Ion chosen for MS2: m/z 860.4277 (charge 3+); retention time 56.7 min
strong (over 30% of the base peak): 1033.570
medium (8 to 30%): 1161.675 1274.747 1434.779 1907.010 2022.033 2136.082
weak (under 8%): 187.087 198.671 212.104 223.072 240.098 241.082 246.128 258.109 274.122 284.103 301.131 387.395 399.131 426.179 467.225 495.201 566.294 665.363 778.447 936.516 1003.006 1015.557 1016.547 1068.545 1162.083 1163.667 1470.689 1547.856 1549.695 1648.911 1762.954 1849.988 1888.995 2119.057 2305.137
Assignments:
* 240.098 = b2-H2O
* 241.082 = b2-NH3
* 246.128 = internal-LC[Carbamidomethyl]-CO
* 258.109 = b2
* 274.122 = internal-LC[Carbamidomethyl]
* 301.131 = internal-WN
* 426.179 = b3-H2O
* 467.225 = y3
* 566.294 = y4
* 665.363 = y5
* 778.447 = y6
* 936.516 = y8
* 1003.006 = y18-NH3++
* 1015.557 = y9-H2O
* 1016.547 = y9-NH3
* 1033.570 = y9
* 1068.545 = y19++
* 1161.675 = y10
* 1274.747 = y11
* 1434.779 = y12
* 1547.856 = y13
* 1648.911 = y14
* 1762.954 = y15
* 1849.988 = y16
* 1888.995 = y17-H2O
* 1907.010 = y17
* 2022.033 = y18
* 2119.057 = y19-NH3
* 2136.082 = y19
* 2305.137 = y20-NH3
Rank 1: EQWNDGSNTLC[Carbamidomethyl]IKPGTIVVYER - 0.99
PTMs: carbamidomethylation on C11
Chemical formula: C112H175N31O37S
Precursor mass error: +4.9 ppm
Matched intensity: 91%
Protein match: Arginine deiminase (arcA, A0AAE6IX00)
Position in protein: 345-366

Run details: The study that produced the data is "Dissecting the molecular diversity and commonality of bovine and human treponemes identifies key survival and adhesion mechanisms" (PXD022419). Conditions of this sample: organism: Treponema phagedenis; material: cell pellet. Digestion protease: trypsin. Analysis was carried out on Q Exactive.